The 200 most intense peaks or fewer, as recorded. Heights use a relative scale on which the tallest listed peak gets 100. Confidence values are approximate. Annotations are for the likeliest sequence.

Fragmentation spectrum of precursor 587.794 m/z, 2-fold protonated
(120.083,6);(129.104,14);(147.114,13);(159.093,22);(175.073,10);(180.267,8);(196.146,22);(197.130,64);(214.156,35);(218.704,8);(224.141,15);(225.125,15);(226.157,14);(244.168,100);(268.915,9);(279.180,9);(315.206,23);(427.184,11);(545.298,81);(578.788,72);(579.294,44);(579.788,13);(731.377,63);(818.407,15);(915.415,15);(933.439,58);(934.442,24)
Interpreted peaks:
- y1+, 147.114
- y2+, 244.168
- y3+, 315.206
- y5+, 545.298
- y6+, 731.377
- y7+, 818.407
- y8+, 933.439
- y1-H2O+, 129.104
- y2-H2O+, 226.157
- b2-H2O+, 224.141
- b2-NH3+, 225.125
- b4-NH3+, 427.184
- a2+, 214.156
- precursor-H2O++, 578.788
- imm(W), 159.093
- precursor-H2O++ 13C, 579.294
- y8+ 13C, 934.442
Candidate: QLDSWTEAPK (secure, 99%)
Formula: C52H79N13O18 | Monoisotopic mass: 1173.5666 Da | Taxon: Homo sapiens | Observed mass: 1173.573 Da

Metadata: The biological material was derived from Homo sapiens. Fragmentation mode: HCD.